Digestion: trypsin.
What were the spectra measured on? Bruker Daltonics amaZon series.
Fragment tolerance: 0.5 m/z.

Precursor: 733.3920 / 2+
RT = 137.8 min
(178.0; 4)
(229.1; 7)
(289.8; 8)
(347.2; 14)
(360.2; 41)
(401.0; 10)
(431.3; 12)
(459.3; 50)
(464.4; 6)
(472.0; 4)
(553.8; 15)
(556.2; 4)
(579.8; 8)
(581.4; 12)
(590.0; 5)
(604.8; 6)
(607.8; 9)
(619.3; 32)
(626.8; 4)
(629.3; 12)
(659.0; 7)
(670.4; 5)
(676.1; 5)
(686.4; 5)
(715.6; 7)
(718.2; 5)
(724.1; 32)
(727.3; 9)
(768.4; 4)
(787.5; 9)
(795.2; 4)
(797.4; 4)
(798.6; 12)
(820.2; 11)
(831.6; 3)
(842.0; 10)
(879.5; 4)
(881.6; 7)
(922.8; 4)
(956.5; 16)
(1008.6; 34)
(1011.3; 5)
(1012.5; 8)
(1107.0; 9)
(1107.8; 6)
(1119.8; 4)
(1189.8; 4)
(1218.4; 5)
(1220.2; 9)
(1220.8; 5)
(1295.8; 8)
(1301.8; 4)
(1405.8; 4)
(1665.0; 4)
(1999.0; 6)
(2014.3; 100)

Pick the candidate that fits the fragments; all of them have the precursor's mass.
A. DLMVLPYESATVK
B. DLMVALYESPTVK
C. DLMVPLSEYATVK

Final answer: C, DLMVPLSEYATVK.

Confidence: 0.99
Assignments: 347.2 y3 | 360.2 b3 | 431.3 a4 | 459.3 b4 | 553.8 y10²⁺ | 556.2 b5 | 581.4 y5 | 619.3 y11²⁺ | 676.1 y12²⁺ | 724.1 precursor-H2O²⁺ | 797.4 y7 | 1301.8 b12-H2O